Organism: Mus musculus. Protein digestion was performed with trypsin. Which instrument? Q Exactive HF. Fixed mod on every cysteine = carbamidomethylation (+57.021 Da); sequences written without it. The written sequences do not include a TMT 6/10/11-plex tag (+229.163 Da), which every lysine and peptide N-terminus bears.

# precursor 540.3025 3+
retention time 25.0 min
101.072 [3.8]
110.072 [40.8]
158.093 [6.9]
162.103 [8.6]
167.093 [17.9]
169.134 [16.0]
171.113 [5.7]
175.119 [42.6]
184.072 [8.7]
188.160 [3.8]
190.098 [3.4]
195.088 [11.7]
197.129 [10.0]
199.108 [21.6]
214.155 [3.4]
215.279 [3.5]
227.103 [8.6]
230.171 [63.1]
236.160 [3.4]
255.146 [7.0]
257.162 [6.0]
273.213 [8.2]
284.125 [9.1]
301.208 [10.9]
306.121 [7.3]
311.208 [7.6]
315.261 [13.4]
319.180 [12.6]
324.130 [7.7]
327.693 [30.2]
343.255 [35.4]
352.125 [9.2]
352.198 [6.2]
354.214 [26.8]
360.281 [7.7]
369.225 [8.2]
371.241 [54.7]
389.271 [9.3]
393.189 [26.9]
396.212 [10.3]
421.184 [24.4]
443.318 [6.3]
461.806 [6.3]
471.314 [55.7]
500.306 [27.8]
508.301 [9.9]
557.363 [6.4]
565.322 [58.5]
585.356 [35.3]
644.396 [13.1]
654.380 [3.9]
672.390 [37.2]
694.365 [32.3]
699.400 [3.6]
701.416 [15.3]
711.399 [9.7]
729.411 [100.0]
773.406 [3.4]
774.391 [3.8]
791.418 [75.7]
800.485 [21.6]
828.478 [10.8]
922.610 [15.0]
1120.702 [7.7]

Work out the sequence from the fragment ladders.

Precursor m/z 540.3025, charge 3+, neutral mass 1617.886 Da.

Beginning at water plus a proton (19.018), read the y ions from the C-terminus:
y1 175.119: +156.101 = R
y3 371.241: +196.122 = a gap that may be P + V (this step gives no order)
y4 508.301: +137.060 = H
y5 565.322: +57.021 = G
y6 694.365: +129.043 = E
y7 791.418: +97.053 = P
Taking the last y ion from MH+ leaves 827.47 = a stretch of undetermined residues

b series from the N-terminal end, starting value H+ (1.007):
b1 343.255: +342.248 = L/I with the terminal +229.16
b2 471.314: +128.059 = Q
b3 585.356: +114.042 = N
b4 672.390: +87.034 = S
b5 729.411: +57.021 = G
b6 828.478: +99.067 = V

These steps get as far as LQNSGVPEGH(196.122 Da)R, leaving the gaps open. Mass does not tell L from I, so L stands for either.

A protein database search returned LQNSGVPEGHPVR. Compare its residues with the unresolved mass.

The gap of 196.122 is PV, calculated 196.121.
Total: 1617.879 Da calculated, 1617.886 Da from the precursor.

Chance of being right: 0.99
Ion assignments: 101.072 [immonium Q], 110.072 [immonium H], 158.093 [y1-17], 167.093 [int(GH-28)], 169.134 [int(VP-28)], 175.119 [y1], 195.088 [int(GH)], 197.129 [int(VP)], 199.108 [int(PE-28)], 227.103 [int(PE)], 230.171 [intact tag], 257.162 [y2-17], 284.125 [int(PEG)], 306.121 [int(EGH-18)], 315.261 [a1], 324.130 [int(EGH)], 343.255 [b1], 354.214 [y3-17], 371.241 [y3], 396.212 [y7(2+)], 421.184 [int(PEGH)], 443.318 [a2], 471.314 [b2], 508.301 [y4], 557.363 [a3], 565.322 [y5], 585.356 [b3], 644.396 [a4], 654.380 [b4-18], 672.390 [b4], 694.365 [y6], 701.416 [a5], 711.399 [b5-18], 729.411 [b5], 773.406 [y7-18], 774.391 [y7-17], 791.418 [y7], 800.485 [a6], 828.478 [b6]